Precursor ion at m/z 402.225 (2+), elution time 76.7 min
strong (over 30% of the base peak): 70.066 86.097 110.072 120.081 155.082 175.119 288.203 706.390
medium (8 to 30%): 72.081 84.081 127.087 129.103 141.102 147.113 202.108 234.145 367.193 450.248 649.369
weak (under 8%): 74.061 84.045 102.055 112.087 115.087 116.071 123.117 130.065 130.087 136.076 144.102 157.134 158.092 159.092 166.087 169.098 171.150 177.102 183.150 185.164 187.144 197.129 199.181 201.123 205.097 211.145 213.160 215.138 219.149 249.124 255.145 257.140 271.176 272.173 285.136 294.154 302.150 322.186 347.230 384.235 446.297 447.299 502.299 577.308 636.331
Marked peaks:
70.07 → immonium P
288.20 → y2+
86.10 → immonium L/I
120.08 → immonium F
175.12 → y1+
706.39 → y6+
155.08 → b2+
72.08 → immonium V
127.09 → a2+
649.37 → y5+
158.09 → y1-NH3+
302.15 → b3+
271.18 → y2-NH3+
502.30 → y4+
205.10 → internal GF
112.09 → immonium R-NH3
177.10 → internal GF-CO
Assignment: PGFVDLR
Match confidence: 95%
Modified residues: none
Calculated monoisotopic mass: 802.4337 Da
Backbone bonds with an ion: 5 of 6
Protein match: Transmembrane matrix receptor MUP-4 (mup-4, Q21281)
Location: 1746-1752
Neutral mass: 802.435 Da
Stretches of unproven order: V4-D5

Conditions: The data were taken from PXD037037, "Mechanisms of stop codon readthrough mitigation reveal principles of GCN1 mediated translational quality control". The study covers Caenorhabditis elegans and Homo sapiens. Digestion: trypsin. The fragmentation method was HCD, and the measurements were made on Q Exactive HF.